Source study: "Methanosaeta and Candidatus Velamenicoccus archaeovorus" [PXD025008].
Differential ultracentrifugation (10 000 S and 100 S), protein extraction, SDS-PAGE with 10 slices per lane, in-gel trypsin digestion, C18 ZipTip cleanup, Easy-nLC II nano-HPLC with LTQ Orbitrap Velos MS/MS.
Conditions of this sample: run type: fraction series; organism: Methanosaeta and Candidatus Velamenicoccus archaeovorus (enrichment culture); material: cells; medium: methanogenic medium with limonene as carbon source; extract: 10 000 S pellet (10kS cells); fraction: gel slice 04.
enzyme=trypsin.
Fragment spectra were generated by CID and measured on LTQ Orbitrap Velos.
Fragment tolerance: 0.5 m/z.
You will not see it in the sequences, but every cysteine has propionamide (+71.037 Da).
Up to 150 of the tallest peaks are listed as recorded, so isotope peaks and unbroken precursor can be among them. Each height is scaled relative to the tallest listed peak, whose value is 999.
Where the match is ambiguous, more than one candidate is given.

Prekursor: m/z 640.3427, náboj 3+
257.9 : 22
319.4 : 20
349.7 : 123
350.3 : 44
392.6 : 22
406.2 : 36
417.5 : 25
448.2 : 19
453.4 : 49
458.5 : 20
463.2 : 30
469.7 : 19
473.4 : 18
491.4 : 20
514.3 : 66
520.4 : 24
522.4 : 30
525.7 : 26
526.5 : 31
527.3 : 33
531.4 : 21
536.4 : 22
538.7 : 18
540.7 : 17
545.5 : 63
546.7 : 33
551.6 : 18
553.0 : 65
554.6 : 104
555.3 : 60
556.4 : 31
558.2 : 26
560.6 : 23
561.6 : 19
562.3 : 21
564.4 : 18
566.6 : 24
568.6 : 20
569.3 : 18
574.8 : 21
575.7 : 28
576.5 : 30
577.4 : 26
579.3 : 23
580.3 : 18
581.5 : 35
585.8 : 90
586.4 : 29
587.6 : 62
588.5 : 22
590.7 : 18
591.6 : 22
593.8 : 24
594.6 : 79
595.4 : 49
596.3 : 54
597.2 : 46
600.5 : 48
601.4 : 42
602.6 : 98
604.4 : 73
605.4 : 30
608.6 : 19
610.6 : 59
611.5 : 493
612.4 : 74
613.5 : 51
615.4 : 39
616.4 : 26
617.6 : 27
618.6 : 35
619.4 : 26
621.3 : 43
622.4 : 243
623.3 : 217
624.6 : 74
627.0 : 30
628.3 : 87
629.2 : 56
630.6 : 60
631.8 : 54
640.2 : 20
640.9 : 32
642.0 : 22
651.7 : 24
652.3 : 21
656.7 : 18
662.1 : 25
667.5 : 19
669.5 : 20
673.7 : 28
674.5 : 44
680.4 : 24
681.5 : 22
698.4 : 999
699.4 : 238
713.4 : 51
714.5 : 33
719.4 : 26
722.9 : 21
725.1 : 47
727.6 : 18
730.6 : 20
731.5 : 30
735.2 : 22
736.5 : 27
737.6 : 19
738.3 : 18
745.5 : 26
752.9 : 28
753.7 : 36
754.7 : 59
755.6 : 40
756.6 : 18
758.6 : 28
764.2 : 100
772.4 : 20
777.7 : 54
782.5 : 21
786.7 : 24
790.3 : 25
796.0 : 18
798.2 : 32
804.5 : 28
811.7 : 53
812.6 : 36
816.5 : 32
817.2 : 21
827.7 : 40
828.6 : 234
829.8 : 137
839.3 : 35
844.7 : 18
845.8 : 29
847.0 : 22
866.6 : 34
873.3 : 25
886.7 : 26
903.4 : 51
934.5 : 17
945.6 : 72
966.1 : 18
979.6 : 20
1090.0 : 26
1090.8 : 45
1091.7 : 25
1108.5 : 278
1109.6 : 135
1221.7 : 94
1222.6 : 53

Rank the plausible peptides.
ELLDFIVDYLPSPLER (very high)

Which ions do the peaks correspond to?
y4 = 514.3; y6 = 698.4; y6++ = 349.7; b6 = 731.5; b8 = 945.6; b9 = 1108.5; b9++ = 554.6; b10 = 1221.7; b10++ = 611.5; y10-H2O++ = 585.8; b10-H2O++ = 602.6; y6 isotope = 699.4; b9 isotope = 1109.6; b10 isotope = 1222.6

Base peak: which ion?
Peak at m/z 698.4, assigned y6: the last 6 residues (PSPLER), charge 1+.